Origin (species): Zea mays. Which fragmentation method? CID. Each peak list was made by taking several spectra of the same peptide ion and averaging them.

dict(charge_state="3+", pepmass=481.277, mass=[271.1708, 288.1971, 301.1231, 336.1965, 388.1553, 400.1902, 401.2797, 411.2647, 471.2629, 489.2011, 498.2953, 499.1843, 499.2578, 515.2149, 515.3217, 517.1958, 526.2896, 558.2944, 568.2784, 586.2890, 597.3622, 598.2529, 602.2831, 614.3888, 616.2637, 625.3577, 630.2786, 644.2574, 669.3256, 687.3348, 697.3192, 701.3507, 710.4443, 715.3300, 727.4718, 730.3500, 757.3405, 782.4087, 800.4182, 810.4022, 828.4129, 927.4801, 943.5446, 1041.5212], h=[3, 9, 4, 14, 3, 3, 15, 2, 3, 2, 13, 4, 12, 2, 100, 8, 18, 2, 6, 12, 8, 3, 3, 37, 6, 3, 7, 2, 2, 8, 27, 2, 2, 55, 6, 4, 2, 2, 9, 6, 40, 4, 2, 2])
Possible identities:
  VVHYSELVNIIR (almost certain)
Mods: none
Calculated monoisotopic mass: 1440.8089 Da
Matched intensity: 86%
Peak identities: 515.3217 is y4+; 715.3300 is b6+; 828.4129 is b7+; 614.3888 is y5+; 697.3192 is b6-H2O+; 401.2797 is y3+; 336.1965 is b3+; 498.2953 is y4-NH3+; 586.2890 is b5+; 499.2578 is b4+; 800.4182 is a7+; 288.1971 is y2+; 517.1958 is HYSE internal; 687.3348 is a6+; 597.3622 is y5-NH3+; 727.4718 is y6+; 810.4022 is b7-H2O+; 568.2784 is b5-H2O+; 927.4801 is b8+; 301.1231 is HY internal; 271.1708 is y2-NH3+; 471.2629 is a4+; 388.1553 is HYS internal; 400.1902 is VHY internal; 710.4443 is y6-NH3+; 558.2944 is a5+; 1041.5212 is b9+; 943.5446 is y8+